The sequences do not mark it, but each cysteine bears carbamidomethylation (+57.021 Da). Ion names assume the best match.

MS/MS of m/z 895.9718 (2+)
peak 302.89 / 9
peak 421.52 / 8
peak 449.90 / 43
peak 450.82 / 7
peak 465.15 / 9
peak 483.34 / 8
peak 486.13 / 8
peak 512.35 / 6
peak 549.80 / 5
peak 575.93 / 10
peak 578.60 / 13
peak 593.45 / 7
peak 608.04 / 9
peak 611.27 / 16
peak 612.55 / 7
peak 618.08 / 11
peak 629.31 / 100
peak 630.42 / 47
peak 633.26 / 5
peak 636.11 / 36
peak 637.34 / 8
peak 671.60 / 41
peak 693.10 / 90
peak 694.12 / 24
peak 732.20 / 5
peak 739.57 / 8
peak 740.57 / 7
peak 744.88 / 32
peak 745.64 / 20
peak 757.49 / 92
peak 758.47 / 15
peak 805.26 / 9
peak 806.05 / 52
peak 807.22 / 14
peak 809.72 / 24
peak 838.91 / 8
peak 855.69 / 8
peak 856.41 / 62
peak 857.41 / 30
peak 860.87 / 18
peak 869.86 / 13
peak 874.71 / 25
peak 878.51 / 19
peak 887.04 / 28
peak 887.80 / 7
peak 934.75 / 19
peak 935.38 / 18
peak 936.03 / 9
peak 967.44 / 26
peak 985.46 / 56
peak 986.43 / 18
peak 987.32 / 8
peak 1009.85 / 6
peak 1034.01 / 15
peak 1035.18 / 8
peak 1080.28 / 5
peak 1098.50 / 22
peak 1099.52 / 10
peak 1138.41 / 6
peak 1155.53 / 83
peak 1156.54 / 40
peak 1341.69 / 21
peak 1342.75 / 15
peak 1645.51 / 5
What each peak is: 629.31 [y6] | 757.49 [y7] | 856.41 [y8] | 985.46 [y9] | 1098.50 [y10] | 549.80 [y10++] | 1155.53 [y11] | 1341.69 [y12] | 671.60 [y12++] | 744.88 [y13++] | 302.89 [b2] | 449.90 [b3] | 636.11 [b4] | 693.10 [b5] | 806.05 [b6] | 935.38 [b7] | 611.27 [y6-H2O] | 967.44 [y9-H2O] | 1138.41 [y11-NH3] | 618.08 [b4-H2O] | 608.04 [a4] | 887.04 [prec-H2O++] | 450.82 [b3 iso1] | 630.42 [y6 iso1] | 694.12 [b5 iso1] | 758.47 [y7 iso1] | 807.22 [b6 iso1] | 857.41 [y8 iso1] | 986.43 [y9 iso1] | 1099.52 [y10 iso1] | 1156.54 [y11 iso1] | 1342.75 [y12 iso1]
Top hit: (ac)-MEFWGLEVKPGQTVK
How sure: 99%
Theoretical neutral mass: 1789.9073 Da
Cleavages seen: 8 of 14
Order not fixed by the main ion series: M1-E2, P10-K15

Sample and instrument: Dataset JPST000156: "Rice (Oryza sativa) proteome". The sample was prepared from Oryza sativa. Conditions of this sample: material: undifferentiated cultured cells; extract: tryptic digest; fraction: IEF fraction 5. The peptides result from digestion with trypsin. For these measurements the instrument was LTQ Orbitrap. Fragment m/z values are accurate only to about 0.5.